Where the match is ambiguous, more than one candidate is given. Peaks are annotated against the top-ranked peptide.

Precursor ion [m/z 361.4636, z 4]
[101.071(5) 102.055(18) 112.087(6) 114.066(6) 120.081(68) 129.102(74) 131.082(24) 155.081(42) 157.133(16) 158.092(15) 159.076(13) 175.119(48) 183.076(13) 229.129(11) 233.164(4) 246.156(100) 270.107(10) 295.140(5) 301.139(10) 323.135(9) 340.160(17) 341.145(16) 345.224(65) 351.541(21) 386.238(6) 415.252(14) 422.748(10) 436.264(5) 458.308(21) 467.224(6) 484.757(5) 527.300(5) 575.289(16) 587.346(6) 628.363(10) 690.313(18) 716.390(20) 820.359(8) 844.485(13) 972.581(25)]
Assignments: [(101.071, "a1"), (102.055, "Imm-E"), (112.087, "Imm-R-NH3"), (131.082, "AS-CO internal"), (158.092, "y1-NH3"), (159.076, "AS internal"), (175.119, "y1"), (183.076, "b2-NH3"), (229.129, "y2-NH3"), (246.156, "y2"), (270.107, "b3-NH3"), (340.160, "b4-H2O"), (341.145, "b4-NH3"), (345.224, "y3"), (386.238, "y10+++"), (415.252, "y11+++"), (422.748, "y7++"), (458.308, "y4"), (484.757, "b9-NH3++"), (587.346, "y5"), (716.390, "y6"), (844.485, "y7"), (972.581, "y8")]
Proposed peptide: QASAIKKEELVAR (confidence 99%)
Modifications: none
Molecular formula: C62H111N19O20
Precursor error: +0.0 ppm
Intensity explained: 60%
Bonds covered: 10 of 12
Protein: Secretogranin-1 (CHGB, P05060)

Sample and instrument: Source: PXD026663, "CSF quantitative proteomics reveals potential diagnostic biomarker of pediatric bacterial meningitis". The sample derives from Homo sapiens. The sample: material: cerebrospinal fluid. Proteolysis was carried out with trypsin. Instrument for these spectra: Q Exactive. Fragment peaks have been charge-reduced to 1+ wherever their charge could be determined.